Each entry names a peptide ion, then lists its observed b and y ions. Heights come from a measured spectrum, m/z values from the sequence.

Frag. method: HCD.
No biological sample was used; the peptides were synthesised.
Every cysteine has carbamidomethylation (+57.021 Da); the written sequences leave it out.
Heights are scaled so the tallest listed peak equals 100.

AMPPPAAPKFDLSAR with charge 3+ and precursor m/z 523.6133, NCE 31
175.119 : 4 "y(1)"
203.085 : 13 "b(2)"
246.156 : 1 "y(2)"
333.188 : 5 "y(3)"
354.687 : 3 "y(6)++"
418.735 : 1 "y(7)++"
446.272 : 17 "y(4)"
467.261 : 15 "y(8)++"
502.780 : 7 "y(9)++"
538.298 : 5 "y(10)++"
561.299 : 13 "y(5)"
586.825 : 62 "y(11)++"
635.351 : 100 "y(12)++"
683.878 : 68 "y(13)++"
708.367 : 14 "y(6)"
836.462 : 3 "y(7)"
933.515 : 14 "y(8)"
1004.552 : 3 "y(9)"
1075.589 : 2 "y(10)"
1172.642 : 14 "y(11)"
1269.695 : 1 "y(12)"

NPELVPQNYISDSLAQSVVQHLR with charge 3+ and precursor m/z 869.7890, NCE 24
175.119 : 1 "y(1)"
212.103 : 7 "b(2)"
288.203 : 1 "y(2)"
341.146 : 8 "b(3)"
419.748 : 1 "y(7)++"
425.262 : 2 "y(3)"
454.230 : 22 "b(4)"
553.298 : 23 "b(5)"
619.354 : 1 "y(11)++"
650.351 : 1 "b(6)"
652.389 : 2 "y(5)"
720.384 : 1 "y(13)++"
751.457 : 1 "y(6)"
776.926 : 1 "y(14)++"
778.409 : 1 "b(7)"
838.489 : 3 "y(7)"
858.457 : 3 "y(15)++"
892.452 : 1 "b(8)"
915.479 : 2 "y(16)++"
966.548 : 3 "y(8)"
979.508 : 1 "y(17)++"
1028.035 : 100 "y(18)++"
1037.585 : 3 "y(9)"
1077.569 : 22 "y(19)++"
1134.111 : 8 "y(20)++"
1198.632 : 2 "y(21)++"
1237.701 : 1 "y(11)"
1352.728 : 1 "y(12)"
1439.760 : 2 "y(13)"
1552.844 : 1 "y(14)"

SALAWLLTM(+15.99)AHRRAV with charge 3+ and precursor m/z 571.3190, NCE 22
118.086 : 5 "y(1)"
159.076 : 18 "b(2)"
272.160 : 30 "b(3)"
343.198 : 21 "b(4)"
428.732 : 2 "y(7)++"
479.256 : 12 "y(8)++"
529.277 : 6 "b(5)"
535.798 : 26 "y(9)++"
592.340 : 52 "y(10)++"
642.361 : 3 "b(6)"
685.380 : 100 "y(11)++"
720.898 : 86 "y(12)++"
777.440 : 41 "y(13)++"

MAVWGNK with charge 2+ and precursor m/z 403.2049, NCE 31
147.113 : 12 "y(1)"
203.085 : 75 "b(2)"
261.156 : 27 "y(2)"
302.153 : 11 "b(3)"
318.177 : 67 "y(3)"
488.233 : 4 "b(4)"
504.257 : 100 "y(4)"
603.325 : 60 "y(5)"
674.362 : 66 "y(6)"

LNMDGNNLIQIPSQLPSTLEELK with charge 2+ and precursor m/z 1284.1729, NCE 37
147.113 : 6 "y(1)"
228.134 : 19 "b(2)"
260.197 : 7 "y(2)"
389.239 : 5 "y(3)"
518.282 : 10 "y(4)"
631.366 : 11 "y(5)"
645.266 : 11 "b(6)"
732.414 : 10 "y(6)"
759.309 : 11 "b(7)"
872.393 : 14 "b(8)"
916.499 : 100 "y(8)"
985.477 : 6 "b(9)"
1029.583 : 17 "y(9)"
1244.673 : 8 "y(11)"
1341.726 : 56 "y(12)"
1454.810 : 7 "y(13)"

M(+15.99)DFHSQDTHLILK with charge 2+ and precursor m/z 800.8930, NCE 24
147.113 : 14 "y(1)"
260.197 : 36 "y(2)"
263.070 : 12 "b(2)"
373.281 : 19 "y(3)"
410.138 : 11 "b(3)"
547.197 : 29 "b(4)"
558.214 : 13 "b(9)++"
596.328 : 16 "y(10)++"
614.756 : 88 "b(10)++"
669.862 : 56 "y(11)++"
671.298 : 100 "b(11)++"
724.472 : 16 "y(6)"
727.840 : 83 "b(12)++"
877.315 : 29 "b(7)"
1054.589 : 40 "y(9)"
1115.421 : 15 "b(9)"
1191.648 : 19 "y(10)"
1228.505 : 19 "b(10)"
1341.589 : 25 "b(11)"

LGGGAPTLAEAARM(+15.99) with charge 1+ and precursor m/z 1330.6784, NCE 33
356.193 : 28 "b(5)"
464.229 : 29 "y(4)"
554.293 : 24 "b(7)"
667.377 : 50 "b(8)"
738.414 : 26 "b(9)"
938.494 : 26 "b(11)"
1009.531 : 24 "b(12)"
1165.632 : 100 "b(13)"